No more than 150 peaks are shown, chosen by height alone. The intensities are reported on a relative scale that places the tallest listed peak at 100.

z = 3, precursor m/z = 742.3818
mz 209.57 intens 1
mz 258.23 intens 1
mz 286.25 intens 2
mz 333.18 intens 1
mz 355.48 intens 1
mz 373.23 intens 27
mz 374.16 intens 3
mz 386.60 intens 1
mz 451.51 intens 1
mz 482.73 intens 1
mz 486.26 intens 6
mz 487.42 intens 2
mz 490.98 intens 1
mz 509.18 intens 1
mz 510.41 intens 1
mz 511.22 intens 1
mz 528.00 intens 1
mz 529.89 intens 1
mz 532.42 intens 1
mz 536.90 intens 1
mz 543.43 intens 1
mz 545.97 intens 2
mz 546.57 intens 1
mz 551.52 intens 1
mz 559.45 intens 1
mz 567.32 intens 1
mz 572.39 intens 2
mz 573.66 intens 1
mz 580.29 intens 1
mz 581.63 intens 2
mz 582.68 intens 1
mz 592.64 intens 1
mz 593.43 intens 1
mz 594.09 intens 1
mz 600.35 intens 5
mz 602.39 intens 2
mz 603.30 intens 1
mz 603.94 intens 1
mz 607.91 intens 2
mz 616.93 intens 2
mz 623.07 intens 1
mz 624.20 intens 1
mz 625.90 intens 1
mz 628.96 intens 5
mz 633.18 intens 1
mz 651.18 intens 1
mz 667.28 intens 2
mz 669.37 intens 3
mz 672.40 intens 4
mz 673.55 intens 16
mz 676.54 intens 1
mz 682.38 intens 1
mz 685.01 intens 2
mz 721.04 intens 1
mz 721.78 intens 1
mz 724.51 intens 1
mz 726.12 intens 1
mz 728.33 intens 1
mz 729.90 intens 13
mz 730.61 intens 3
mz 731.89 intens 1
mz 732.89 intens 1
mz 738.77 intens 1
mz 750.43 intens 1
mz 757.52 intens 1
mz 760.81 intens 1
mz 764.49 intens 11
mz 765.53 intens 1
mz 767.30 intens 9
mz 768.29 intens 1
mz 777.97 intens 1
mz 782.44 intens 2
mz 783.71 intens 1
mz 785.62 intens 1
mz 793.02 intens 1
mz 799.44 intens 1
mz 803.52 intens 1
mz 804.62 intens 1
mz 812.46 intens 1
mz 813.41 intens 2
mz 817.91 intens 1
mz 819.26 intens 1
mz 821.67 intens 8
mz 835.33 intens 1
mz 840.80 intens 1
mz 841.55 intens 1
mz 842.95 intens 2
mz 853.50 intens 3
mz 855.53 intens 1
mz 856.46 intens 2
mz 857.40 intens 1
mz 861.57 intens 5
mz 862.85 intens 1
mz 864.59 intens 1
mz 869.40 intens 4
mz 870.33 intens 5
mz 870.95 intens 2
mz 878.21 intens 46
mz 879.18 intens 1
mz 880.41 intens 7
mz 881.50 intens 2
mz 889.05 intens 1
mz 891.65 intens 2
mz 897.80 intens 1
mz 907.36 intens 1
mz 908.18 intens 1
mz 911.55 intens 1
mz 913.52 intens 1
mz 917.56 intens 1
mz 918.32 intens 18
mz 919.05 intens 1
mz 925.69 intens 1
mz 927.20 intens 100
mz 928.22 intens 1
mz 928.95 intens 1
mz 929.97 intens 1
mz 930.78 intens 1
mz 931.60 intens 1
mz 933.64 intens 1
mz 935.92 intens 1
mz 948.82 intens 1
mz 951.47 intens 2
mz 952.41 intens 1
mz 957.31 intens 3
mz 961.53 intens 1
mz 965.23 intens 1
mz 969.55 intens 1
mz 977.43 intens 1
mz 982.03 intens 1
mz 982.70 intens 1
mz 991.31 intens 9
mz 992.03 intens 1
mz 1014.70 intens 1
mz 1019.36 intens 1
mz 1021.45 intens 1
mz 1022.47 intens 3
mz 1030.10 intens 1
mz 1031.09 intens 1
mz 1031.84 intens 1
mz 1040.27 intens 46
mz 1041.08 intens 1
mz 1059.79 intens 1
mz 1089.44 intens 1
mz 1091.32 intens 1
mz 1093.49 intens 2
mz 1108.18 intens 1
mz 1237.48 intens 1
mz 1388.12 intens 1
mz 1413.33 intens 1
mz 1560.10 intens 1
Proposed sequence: ITAPHSQAAAALAAALS[+79.9663]GGLPEK, secure
Modified residues: phosphorylation on S17
Elemental formula: C94H158N27O33P
Theoretical neutral mass: 2224.1253 Da
Error: -0.8 ppm
Matched intensity: 75%
Stretches of unproven order: I1-A13, P21-E22
Fragment annotation:
373.23	y3
374.16	y3 13C
486.26	y4
487.42	y4 13C
600.35	y6
602.39	b13++
628.96	b14-H2O++
669.37	y7-H3PO4
673.55	b15++
729.90	b16++
764.49	b17-H3PO4++
767.30	y7
768.29	y7 13C
782.44	y8-H3PO4
813.41	b17++
821.67	b19-H3PO4++
861.57	b19-H2O++
870.33	b19++
878.21	b20-H3PO4++
880.41	y8
881.50	y8 13C
918.32	b20-H2O++ or b20-NH3++
927.20	b20++
951.47	y9
952.41	y9 13C
957.31	y21-H3PO4++
991.31	b22-H3PO4++
1022.47	y10
1040.27	b22++

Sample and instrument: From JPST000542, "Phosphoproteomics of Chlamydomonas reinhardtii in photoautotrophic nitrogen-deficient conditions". Conditions of this sample: organism: Chlamydomonas reinhardtii; material: cells; genotype: wild type; medium: photoautotrophic, nitrogen-deficient, air with 5% CO2. Proteins were proteolysed with trypsin. Instrument of acquisition: LTQ Orbitrap. Expect fragment mass errors of up to 0.5 m/z.